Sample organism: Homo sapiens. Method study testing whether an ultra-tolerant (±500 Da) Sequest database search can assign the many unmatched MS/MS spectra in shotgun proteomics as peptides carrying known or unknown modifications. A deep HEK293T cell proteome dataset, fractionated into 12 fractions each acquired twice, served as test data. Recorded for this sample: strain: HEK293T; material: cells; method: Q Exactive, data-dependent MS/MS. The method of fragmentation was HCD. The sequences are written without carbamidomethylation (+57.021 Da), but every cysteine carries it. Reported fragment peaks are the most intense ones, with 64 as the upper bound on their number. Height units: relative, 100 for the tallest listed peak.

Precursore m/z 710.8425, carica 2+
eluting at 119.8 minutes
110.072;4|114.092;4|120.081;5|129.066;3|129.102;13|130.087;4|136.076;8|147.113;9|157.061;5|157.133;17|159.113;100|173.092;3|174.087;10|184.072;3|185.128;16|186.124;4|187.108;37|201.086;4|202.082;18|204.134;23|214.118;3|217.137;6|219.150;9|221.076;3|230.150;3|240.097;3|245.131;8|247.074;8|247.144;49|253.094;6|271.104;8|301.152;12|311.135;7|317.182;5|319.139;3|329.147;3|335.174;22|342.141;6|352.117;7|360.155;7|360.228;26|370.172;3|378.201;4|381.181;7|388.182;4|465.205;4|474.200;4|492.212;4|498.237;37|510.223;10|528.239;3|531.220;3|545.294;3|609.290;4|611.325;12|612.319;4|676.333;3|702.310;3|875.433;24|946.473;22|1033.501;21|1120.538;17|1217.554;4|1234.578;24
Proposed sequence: SVNSSAYTIYMGK, probability 99%
Molecular formula: C62H97N15O21S | Calculated mass: 1419.6704 Da | Precursor error: +0.0 ppm | Explained intensity: 61% | Bonds covered: 10 of 12 | Neutral mass: 1419.670 Da
Annotated peaks: 147.113: y1, 204.134: y2, 335.174: y3, 498.237: y4, 611.325: y5, 875.433: y7, 946.473: y8, 1033.501: y9, 1120.538: y10, 1234.578: y11, 187.108: b2, 301.152: b3, 388.182: b4, 1217.554: b11, 129.102: y1-H2O, 130.087: y1-NH3, 186.124: y2-H2O, 370.172: b4-H2O, 528.239: b6-H2O, 159.113: a2, 174.087: NS-CO internal, 184.072: NS-H2O internal, 202.082: NS internal, 214.118: VN internal, 378.201: YTI internal, 136.076: immonium Y